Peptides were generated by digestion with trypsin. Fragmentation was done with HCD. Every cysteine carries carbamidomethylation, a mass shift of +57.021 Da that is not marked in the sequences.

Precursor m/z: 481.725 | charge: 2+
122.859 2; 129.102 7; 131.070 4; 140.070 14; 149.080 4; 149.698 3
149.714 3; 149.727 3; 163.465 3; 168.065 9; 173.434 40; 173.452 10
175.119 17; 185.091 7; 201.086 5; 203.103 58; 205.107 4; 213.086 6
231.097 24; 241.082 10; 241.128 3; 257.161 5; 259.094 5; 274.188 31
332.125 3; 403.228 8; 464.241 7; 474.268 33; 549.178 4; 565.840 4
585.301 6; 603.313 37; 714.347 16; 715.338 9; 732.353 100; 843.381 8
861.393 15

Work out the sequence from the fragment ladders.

The precursor sits at m/z 481.725 with charge 2+, so the neutral mass is 961.435 Da.

y ladder, read from the C-terminal end, beginning with water plus a proton (19.018):
y1 175.119: +156.101 = R
y2 274.188: +99.069 = V
y3 403.228: +129.040 = E
y4 474.268: +71.040 = A
y5 603.313: +129.045 = E
y6 732.353: +129.040 = E
y7 861.393: +129.040 = E
From the last y ion to the whole peptide (MH+): 101.05 = T

Match: TEEEAEVR, calculated mass 961.435 Da.

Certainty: 99%
Explained peaks: y1 at 175.119; y2 at 274.188; y3 at 403.228; y4 at 474.268; y5 at 603.313; y6 at 732.353; y7 at 861.393; b2 at 231.097; y2-17 at 257.161; y5-18 at 585.301; y6-18 at 714.347; y7-18 at 843.381; b2-18 at 213.086; a2 at 203.103; int EA at 201.086; int EE-18 at 241.082; int EE at 259.094